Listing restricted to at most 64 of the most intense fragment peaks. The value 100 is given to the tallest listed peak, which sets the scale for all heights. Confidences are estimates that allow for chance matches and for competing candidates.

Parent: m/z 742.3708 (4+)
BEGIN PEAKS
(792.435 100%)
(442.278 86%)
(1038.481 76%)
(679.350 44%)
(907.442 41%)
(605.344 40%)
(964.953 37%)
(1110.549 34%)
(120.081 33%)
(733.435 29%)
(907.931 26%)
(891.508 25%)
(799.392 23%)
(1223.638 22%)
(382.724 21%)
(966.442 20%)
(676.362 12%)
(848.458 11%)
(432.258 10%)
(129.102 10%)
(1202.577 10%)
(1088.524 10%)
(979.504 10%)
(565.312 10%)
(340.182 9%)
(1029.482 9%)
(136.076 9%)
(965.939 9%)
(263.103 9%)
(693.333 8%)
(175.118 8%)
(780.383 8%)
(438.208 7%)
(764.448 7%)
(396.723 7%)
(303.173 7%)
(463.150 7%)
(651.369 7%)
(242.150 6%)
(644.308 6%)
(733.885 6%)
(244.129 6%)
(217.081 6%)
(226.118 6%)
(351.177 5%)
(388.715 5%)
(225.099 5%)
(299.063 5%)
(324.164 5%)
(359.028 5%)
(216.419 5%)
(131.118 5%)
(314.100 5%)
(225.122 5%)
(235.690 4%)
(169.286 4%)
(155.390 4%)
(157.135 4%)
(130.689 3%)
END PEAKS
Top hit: LQSHVNIVFDSEMDKLMMDKYPGIR
Conf.: 0.99
Alternatives: none
Chemical formula: C130H208N34O39S3
Theoretical neutral mass: 2965.4500 Da
Precursor mass error: +1.4 ppm
Backbone bonds with an ion: 18 of 24
Protein match: DNA-directed RNA polymerase I subunit RPA1 (POLR1A, O95602)
Identified fragments: Imm-F 120.08, Imm-Y 136.08, y1 175.12, internal SE 217.08, internal SH 225.10, b2-NH3 225.12, b2 242.15, internal DK 244.13, internal FD 263.10, y5 2+ 303.17, internal SHV 324.16, b6 2+ 340.18, internal HVN 351.18, b7 2+ 396.72, internal SHVN 438.21, y4 442.28, internal DSEM 463.15, b5 565.31, y5 605.34, y11 2+ 676.36, b6 679.35, y6 733.44, y12 2+ 733.89, a7 764.45, b7 792.44, y13 2+ 799.39, y7 848.46, b8 891.51, y15 2+ 907.44, y16 2+ 964.95, y8 979.50, y17-H2O 2+ 1029.48, y17 2+ 1038.48, y9 1110.55, y10 1223.64

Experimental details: In terms of species, the sample is from Homo sapiens. Proteins were subjected to digestion with trypsin. The data were collected using HCD fragmentation.